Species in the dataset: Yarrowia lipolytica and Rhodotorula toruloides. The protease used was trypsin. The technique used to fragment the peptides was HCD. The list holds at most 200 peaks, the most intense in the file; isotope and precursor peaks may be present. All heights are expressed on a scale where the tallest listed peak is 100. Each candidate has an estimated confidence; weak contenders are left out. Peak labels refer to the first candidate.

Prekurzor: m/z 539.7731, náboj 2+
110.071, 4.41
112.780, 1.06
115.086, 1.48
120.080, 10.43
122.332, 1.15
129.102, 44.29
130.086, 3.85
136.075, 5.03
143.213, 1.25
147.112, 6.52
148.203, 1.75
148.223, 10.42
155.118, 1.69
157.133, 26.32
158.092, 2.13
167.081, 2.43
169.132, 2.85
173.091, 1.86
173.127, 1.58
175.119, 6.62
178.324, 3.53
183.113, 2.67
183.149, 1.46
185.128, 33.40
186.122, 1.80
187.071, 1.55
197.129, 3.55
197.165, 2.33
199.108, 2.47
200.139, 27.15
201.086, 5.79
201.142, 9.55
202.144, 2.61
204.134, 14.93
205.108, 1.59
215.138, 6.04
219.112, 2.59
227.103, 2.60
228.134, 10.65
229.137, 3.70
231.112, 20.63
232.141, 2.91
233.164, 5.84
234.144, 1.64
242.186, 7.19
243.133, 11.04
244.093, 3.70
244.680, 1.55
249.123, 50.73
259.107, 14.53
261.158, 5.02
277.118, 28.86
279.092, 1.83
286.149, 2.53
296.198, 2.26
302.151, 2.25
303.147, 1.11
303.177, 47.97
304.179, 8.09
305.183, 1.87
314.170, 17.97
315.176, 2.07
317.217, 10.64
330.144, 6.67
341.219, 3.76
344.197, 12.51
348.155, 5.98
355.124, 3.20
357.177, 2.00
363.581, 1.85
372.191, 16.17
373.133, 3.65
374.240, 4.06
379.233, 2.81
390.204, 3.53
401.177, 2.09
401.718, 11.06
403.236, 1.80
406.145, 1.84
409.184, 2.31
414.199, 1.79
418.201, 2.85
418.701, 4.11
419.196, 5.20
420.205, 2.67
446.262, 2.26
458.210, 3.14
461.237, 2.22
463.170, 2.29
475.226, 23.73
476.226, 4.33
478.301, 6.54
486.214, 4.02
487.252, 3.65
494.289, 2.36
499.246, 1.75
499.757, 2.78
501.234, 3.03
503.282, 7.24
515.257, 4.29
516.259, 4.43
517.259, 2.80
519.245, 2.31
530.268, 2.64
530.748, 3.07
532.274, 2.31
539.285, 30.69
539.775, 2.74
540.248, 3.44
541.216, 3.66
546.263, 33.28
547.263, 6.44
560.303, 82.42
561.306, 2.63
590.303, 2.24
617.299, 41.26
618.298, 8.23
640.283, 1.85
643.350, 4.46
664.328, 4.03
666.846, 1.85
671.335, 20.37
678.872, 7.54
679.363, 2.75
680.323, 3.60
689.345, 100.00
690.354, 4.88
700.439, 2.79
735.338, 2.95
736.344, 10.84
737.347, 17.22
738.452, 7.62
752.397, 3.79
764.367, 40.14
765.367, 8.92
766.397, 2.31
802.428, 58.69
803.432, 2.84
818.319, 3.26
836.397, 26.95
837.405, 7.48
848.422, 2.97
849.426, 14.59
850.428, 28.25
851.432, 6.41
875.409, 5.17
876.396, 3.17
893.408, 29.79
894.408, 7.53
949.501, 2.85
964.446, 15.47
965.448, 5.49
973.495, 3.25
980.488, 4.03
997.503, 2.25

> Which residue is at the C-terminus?
That is lysine (K).

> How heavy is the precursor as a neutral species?
Neutral mass = 2 × (m/z − 1.00728) = 1077.532 Da.

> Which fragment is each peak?
y1 = 147.112, y2 = 204.134, y3 = 317.217, y4 = 446.262, y5 = 503.282, y6 = 560.303, y7 = 689.345, y8 = 802.428, y8(2+) = 401.718, y9 = 949.501, b2 = 277.118, b3 = 390.204, b4 = 519.245, b8 = 875.409, y1-H2O = 129.102, y1-NH3 = 130.086, y2-H2O = 186.122, y7-H2O = 671.335, b2-H2O = 259.107, b3-H2O = 372.191, b4-H2O = 501.234, a2 = 249.123, precursor(2+) = 539.775, internal-EGG = 244.093, internal-IEGG = 357.177, internal-EGGE = 373.133, immonium F = 120.080, y6+i = 561.306, y7+i = 690.354, y8+i = 803.432

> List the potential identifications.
{"Q[+0.9840]FIEGGELGK": "99%"}

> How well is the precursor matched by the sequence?
Theoretical m/z = 539.7744, thus error = -2.4 ppm.

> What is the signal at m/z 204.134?
m/z 204.134: y2, the last 2 residues (GK), charge 1+.

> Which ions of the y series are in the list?
y1, y2, y3, y4, y5, y6, y7, y8 and y9.